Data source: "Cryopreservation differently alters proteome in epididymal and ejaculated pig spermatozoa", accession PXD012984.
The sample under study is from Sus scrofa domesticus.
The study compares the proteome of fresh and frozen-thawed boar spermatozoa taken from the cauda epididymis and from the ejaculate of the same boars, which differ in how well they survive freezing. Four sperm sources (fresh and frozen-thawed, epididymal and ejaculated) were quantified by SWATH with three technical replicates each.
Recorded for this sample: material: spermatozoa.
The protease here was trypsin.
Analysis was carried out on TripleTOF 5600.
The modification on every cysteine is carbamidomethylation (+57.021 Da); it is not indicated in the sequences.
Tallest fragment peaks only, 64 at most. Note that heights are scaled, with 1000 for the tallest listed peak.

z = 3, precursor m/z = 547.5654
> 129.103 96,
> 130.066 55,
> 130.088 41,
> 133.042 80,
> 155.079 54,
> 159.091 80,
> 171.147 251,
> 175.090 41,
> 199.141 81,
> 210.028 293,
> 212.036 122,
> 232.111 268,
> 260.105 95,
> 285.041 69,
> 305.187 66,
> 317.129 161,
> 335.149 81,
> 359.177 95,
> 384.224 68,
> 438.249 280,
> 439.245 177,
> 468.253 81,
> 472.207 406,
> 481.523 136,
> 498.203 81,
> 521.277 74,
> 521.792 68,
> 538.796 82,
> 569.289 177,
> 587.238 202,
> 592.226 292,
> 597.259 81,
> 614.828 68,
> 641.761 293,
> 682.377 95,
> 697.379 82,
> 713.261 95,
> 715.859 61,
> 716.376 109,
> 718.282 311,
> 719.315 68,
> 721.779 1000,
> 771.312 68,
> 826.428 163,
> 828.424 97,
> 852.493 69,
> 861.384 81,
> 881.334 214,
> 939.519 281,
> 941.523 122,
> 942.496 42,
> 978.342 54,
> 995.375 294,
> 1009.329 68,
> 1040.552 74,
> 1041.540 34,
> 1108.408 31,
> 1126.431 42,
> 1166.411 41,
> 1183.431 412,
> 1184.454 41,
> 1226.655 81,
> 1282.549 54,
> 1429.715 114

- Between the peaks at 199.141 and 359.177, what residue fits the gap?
  Here the gap is 160.036, a match for cysteine (C) with carbamidomethylation with its residue mass of 160.031.

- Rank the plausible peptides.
  VVCVGMNYMDHCR 99%

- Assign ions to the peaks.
  Imm-C(cam) (133.04), a(2) (171.15), b(2) (199.14), VC-28 internal (232.11), VC internal (260.11), CVG internal (317.13), y(2) (335.15), b(3) (359.18), y(3) (472.21), y(11)^3 (481.52), y(7)^2 (498.20), y(4) (587.24), y(9)^2 (592.23), y(10)^2 (641.76), y(11)-17^2 (713.26), y(5) (718.28), y(11)^2 (721.78), y(12)^2 (771.31), y(6) (881.33), y(7)-17 (978.34), y(7) (995.38), y(8)-18 (1108.41), y(8) (1126.43), y(9)-17 (1166.41), y(9) (1183.43)